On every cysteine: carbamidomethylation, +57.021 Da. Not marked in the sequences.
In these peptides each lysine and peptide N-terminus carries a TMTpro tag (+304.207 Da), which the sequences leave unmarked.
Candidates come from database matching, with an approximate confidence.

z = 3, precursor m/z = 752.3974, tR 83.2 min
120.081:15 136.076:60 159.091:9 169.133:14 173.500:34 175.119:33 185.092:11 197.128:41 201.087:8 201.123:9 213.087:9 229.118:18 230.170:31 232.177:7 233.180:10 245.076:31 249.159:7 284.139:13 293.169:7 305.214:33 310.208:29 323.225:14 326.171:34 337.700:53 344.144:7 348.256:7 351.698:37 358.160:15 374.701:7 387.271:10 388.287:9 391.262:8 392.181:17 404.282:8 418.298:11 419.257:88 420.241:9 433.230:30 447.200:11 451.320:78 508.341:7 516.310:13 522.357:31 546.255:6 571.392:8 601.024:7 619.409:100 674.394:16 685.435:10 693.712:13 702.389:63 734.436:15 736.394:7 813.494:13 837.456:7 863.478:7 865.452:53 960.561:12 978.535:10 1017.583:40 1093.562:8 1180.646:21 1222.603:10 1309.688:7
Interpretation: NPWYIDEVAEDPAK
Certainty: high
Theoretical neutral mass: 2254.1767 Da
Share of listed intensity explained: 58%
Bond coverage: 12 of 13
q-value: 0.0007
From protein: Ubiquitin carboxyl-terminal hydrolase CYLD (Cyld, Q66H62)
Residues: 370-383
Protein's organism: Rattus norvegicus
Neutral mass: 2254.170 Da
Residues the ladder does not order: V8-A9
Annotated peaks:
m/z 136.08: imm(Y)
m/z 159.09: imm(W)
m/z 185.09: internal DP-CO
m/z 201.09: internal AE
m/z 201.12: internal ID-CO
m/z 213.09: internal DP
m/z 229.12: internal ID
m/z 245.08: internal DE
m/z 284.14: internal PW
m/z 305.21: whole tag
m/z 310.21: y(3)++
m/z 344.14: internal DEV
m/z 358.16: internal IDE
m/z 391.26: a(1)
m/z 392.18: internal YID
m/z 419.26: b(1)
m/z 447.20: internal PWY
m/z 451.32: y(1)
m/z 516.31: b(2)
m/z 522.36: y(2)
m/z 619.41: y(3)
m/z 674.39: a(3)
m/z 702.39: b(3)
m/z 734.44: y(4)
m/z 837.46: a(4)
m/z 863.48: y(5)
m/z 865.45: b(4)
m/z 978.54: b(5)
m/z 1093.56: b(6)
m/z 1222.60: b(7)

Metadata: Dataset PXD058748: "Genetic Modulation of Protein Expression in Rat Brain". The sample under study is from Rattus norvegicus. Sample conditions: material: whole brain. Proteins were proteolysed with trypsin. The peptide ions were fragmented by HCD; the mass spectrometer was Orbitrap Fusion.